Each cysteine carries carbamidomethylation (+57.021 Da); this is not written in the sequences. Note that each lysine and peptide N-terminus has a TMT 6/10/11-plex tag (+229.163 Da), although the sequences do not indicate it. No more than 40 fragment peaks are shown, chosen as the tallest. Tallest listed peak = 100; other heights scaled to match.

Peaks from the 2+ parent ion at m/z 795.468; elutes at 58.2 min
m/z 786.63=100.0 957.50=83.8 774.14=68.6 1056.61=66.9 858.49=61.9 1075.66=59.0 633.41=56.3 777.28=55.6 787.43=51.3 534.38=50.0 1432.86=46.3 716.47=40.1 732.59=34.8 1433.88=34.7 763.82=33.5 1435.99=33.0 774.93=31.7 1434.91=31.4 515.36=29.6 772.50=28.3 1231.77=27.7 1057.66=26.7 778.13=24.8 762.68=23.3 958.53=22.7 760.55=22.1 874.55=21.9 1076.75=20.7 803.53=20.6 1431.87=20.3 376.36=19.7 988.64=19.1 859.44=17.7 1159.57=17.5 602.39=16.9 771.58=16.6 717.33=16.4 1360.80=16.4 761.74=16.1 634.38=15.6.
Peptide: EGVSNAAVVSAK
Confidence: almost certain, 99%
Formula: C63[13C]8H122N16[15N]2O22
Calculated mass: 1588.9190 Da
Share of listed intensity explained: 57%
Cleavages seen: 9 of 11
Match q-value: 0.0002
Residues the ladder does not order: G2-V3, S10-A11
Peak annotations: 376.36 y1; 534.38 y3; 633.41 y4; 732.59 y5; 803.53 y6; 874.55 y7; 988.64 y8; 1075.66 y9; 1231.77 y11; 515.36 b3; 602.39 b4; 716.47 b5; 858.49 b7; 957.50 b8; 1056.61 b9; 786.63 p-H2O++; 634.38 y4 M+1; 717.33 b5 M+1; 859.44 b7 M+1; 958.53 b8 M+1; 1076.75 y9 M+1

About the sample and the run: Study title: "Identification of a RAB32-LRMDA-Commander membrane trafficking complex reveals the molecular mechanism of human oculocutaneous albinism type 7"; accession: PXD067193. The sample was taken from Homo sapiens. Sample details: material: GFP-trap pulldown from cultured cells; treatment: GFP-trap pull-down; method: TMT 10plex, high-pH fractionated, SPS-MS3, Proteome Discoverer result file. The sample was digested using trypsin. Dissociation method: CID. Low-resolution MS/MS; allow 0.5 m/z on fragment masses.